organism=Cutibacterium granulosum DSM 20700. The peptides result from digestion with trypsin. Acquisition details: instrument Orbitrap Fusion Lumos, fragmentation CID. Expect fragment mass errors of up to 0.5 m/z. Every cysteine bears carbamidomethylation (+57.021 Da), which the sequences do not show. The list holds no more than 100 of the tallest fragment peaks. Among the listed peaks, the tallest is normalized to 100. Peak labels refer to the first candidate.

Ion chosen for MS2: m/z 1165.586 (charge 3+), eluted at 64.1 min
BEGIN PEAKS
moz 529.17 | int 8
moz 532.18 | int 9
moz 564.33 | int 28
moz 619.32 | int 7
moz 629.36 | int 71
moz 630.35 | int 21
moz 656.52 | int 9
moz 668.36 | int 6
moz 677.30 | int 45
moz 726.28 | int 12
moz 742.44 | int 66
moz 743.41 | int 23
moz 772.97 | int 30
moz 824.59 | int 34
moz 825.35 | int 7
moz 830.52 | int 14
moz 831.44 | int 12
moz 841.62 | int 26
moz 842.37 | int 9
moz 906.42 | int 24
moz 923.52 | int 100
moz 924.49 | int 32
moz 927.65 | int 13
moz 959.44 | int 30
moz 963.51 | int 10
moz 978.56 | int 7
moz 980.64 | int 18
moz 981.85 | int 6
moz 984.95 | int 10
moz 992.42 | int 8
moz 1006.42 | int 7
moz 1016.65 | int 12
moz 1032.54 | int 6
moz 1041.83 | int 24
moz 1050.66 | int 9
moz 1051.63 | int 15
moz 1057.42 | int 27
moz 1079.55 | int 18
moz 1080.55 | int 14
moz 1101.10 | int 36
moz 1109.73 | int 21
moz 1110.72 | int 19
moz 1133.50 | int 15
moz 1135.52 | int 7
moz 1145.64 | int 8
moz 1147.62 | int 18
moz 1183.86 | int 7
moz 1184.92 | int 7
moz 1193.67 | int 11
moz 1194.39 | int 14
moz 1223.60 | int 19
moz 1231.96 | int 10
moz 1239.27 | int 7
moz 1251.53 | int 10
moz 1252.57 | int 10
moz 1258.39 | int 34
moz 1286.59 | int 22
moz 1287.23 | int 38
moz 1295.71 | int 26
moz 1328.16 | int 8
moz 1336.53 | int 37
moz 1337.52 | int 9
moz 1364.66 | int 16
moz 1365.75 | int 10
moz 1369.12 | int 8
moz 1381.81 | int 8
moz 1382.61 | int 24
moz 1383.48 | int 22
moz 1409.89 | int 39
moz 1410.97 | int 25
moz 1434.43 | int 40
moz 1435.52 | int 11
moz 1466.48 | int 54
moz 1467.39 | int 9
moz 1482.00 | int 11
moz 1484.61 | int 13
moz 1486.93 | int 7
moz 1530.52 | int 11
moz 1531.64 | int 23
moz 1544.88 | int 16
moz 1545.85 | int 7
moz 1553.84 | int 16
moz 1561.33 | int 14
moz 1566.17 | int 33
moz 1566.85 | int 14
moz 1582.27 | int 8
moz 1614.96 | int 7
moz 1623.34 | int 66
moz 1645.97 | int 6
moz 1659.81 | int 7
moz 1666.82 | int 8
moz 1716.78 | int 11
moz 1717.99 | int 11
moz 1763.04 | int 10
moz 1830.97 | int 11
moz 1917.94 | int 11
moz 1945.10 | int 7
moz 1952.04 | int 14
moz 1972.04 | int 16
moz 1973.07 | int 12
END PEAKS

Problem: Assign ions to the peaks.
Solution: y6 = 532.18 | b6 = 564.33 | y7 = 629.36 | y7 M+1 = 630.35 | b7 = 677.30 | y8 = 742.44 | y8 M+1 = 743.41 | y16++ = 772.97 | y17++ = 830.52 | y9 = 841.62 | b9 = 923.52 | b9 M+1 = 924.49 | y20++ = 959.44 | b10-NH3 = 963.51 | y10 = 978.56 | b10 = 980.64 | b20++ or y22++ = 1057.42 | y11 = 1079.55 | y11 M+1 = 1080.55 | b11 = 1109.73 | b11 M+1 = 1110.72 | y24++ = 1193.67 | y13 = 1223.60 | y25++ = 1258.39 | y26++ = 1286.59 | b12 = 1295.71 | y27++ = 1336.53 | b13-H2O or y15-NH3 = 1364.66 | y15 = 1381.81 | b13 = 1382.61 | b13 M+1 = 1383.48 | y28++ = 1409.89 | y29++ = 1466.48 | y31++ = 1530.52 | y16 = 1544.88 | y16 M+1 = 1545.85 | b31++ = 1561.33 | y32++ = 1566.17 | y17 = 1659.81 | y18 = 1716.78

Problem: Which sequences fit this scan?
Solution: {"IHNAGAIFVGEWSPVSLGDYSAGSTHVLPTGGAAR": "almost certain"}

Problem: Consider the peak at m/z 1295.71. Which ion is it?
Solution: The peak at m/z 1295.71 is the ion b12, which here means the first 12 residues (IHNAGAIFVGEW), charge 1+.

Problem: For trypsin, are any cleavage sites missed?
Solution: No.

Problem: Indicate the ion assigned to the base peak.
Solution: The annotation at m/z 923.52 is b9, which stands for the first 9 residues (IHNAGAIFV), charge 1+.